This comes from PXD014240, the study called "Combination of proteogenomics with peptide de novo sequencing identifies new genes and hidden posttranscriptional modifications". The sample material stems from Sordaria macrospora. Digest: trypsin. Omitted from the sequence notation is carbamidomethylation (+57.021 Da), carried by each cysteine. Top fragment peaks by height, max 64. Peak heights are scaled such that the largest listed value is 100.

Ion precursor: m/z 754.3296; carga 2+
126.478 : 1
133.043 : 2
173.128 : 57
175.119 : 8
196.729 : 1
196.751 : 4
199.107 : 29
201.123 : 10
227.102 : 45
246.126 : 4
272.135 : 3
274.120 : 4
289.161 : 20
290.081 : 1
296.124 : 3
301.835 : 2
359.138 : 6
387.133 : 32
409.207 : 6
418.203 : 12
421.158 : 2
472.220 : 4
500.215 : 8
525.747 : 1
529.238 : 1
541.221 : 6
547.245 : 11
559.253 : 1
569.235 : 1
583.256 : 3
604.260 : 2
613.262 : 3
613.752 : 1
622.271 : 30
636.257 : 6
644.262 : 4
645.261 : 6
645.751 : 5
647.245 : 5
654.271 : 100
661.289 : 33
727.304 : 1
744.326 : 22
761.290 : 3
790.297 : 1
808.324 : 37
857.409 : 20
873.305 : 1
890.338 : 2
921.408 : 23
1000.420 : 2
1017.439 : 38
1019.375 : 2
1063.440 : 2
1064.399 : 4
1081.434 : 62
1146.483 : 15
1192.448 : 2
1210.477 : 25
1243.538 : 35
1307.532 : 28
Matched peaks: 133.043 (immonium C(cam)), 173.128 (a2), 175.119 (y1), 199.107 (int PE-CO), 201.123 (b2), 227.102 (int PE), 246.126 (int CL-CO), 272.135 (y2-NH3), 274.120 (int CL), 289.161 (y2), 290.081 (int EC), 387.133 (int PEC), 409.207 (b4-H2O), 418.203 (y3), 421.158 (int CLM[+15.9949]), 500.215 (int LPEC), 529.238 (y4-H2O), 541.221 (y8²⁺), 547.245 (y4), 569.235 (b5-H2O), 622.271 (y10-CH4SO²⁺), 644.262 (y5-NH3), 645.261 (y10-H2O²⁺), 645.751 (y10-NH3²⁺), 654.271 (y10²⁺), 661.289 (y5), 744.326 (y6-CH4SO), 761.290 (int PECLM[+15.9949]N), 808.324 (y6), 857.409 (y7-CH4SO), 921.408 (y7), 1017.439 (y8-CH4SO), 1081.434 (y8), 1146.483 (y9-CH4SO), 1210.477 (y9), 1243.538 (y10-CH4SO), 1307.532 (y10)
Candidate: SLPECLM[+15.9949]NEENR (almost certain)
Mods: oxidation on M7; Molecular formula: C59H98N18O24S2; Precursor mass error: +0.2 ppm; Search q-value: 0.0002; From protein: Uncharacterized protein (SMACR_00508, A0A8S9A3A0); Residues: 20-31; Protein's organism: Sordaria macrospora; Neutral mass: 1506.645 Da; Termini: one end was not made by the enzyme